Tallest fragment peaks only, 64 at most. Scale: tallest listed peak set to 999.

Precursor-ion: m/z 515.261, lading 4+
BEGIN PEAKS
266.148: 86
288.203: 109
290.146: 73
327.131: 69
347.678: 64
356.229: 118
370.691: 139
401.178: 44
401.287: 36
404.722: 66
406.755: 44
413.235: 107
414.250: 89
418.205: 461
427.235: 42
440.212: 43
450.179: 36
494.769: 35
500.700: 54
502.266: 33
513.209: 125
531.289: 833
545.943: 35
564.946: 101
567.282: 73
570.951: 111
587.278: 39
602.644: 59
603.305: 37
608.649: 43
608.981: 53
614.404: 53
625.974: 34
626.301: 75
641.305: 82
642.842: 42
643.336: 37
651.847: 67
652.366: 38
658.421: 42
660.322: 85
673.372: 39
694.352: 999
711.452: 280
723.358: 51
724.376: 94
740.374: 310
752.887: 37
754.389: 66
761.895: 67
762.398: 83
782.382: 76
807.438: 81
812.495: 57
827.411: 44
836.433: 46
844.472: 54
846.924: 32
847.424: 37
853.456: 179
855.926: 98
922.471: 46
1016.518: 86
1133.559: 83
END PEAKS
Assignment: SFIGMGYHDTHTPNVILR 99%
Mods: none | Share of listed intensity explained: 23% | Protein match: Glycine dehydrogenase (decarboxylating) (gcvP, Q1D7X2) | Position in protein: 80-97 | Protein's organism: Myxococcus xanthus
Peak annotations:
- 288.203: y2
- 401.287: y3
- 614.404: y5
- 711.452: y6
- 356.229: y6(2+)
- 812.495: y7
- 406.755: y7(2+)
- 651.847: y11(2+)
- 761.895: y13(2+)
- 827.411: y14(2+)
- 855.926: y15(2+)
- 570.951: y15(3+)
- 608.649: y16(3+)
- 642.842: y11-H2O(2+)
- 643.336: y11-NH3(2+)
- 724.376: y12-H2O(2+)
- 752.887: y13-H2O(2+)
- 846.924: y15-H2O(2+)
- 847.424: y15-NH3(2+)
- 608.981: y16(3+) 13C
- 762.398: y13(2+) 13C

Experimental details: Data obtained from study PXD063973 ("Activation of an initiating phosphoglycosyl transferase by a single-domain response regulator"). Sampled organism(s): Myxococcus xanthus DK 1622. Conditions of this sample: strain: DK1622 background; material: cells. Digestion enzyme: trypsin. Instrument: Orbitrap Exploris 480 (fragmentation by HCD).